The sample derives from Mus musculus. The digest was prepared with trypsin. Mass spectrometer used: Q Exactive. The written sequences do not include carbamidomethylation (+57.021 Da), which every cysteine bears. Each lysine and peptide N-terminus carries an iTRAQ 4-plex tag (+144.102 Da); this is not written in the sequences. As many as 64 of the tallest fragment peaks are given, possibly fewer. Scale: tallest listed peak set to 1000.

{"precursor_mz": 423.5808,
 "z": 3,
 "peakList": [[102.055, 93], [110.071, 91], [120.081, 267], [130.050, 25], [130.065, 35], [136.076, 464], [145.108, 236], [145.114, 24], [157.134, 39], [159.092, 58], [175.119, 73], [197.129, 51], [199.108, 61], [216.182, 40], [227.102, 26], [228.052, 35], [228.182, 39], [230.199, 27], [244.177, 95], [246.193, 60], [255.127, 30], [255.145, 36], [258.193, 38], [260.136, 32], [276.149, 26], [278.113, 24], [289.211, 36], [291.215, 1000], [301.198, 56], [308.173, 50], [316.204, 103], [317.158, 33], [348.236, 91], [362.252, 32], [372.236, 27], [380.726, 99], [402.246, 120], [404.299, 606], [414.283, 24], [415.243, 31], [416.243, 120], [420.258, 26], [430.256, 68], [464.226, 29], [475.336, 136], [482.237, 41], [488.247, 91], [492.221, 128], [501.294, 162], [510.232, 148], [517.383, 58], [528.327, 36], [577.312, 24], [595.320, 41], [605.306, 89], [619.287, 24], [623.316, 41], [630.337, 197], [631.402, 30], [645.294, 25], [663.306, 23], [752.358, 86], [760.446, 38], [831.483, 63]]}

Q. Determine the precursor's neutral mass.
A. Evaluating 3 × (m/z − 1.00728) gives 1267.721 Da.

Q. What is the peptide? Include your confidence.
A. YDSLEILK [probable, 85%]; DVKEAM(ox)K [unlikely, 10%]

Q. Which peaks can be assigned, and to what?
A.
102.055  imm(E)
136.076  imm(Y)
145.108  tag ion
291.215  y1
308.173  b1
404.299  y2
482.237  a3
492.221  b3-18
510.232  b3
517.383  y3
595.320  a4
605.306  b4-18
623.316  b4
752.358  b5

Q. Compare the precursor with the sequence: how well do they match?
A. Theoretical m/z 423.5829; mass error -4.9 ppm.

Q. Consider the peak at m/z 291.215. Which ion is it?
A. The peak at m/z 291.215 is assigned to y1, which represents the last residue (K), charge 1+.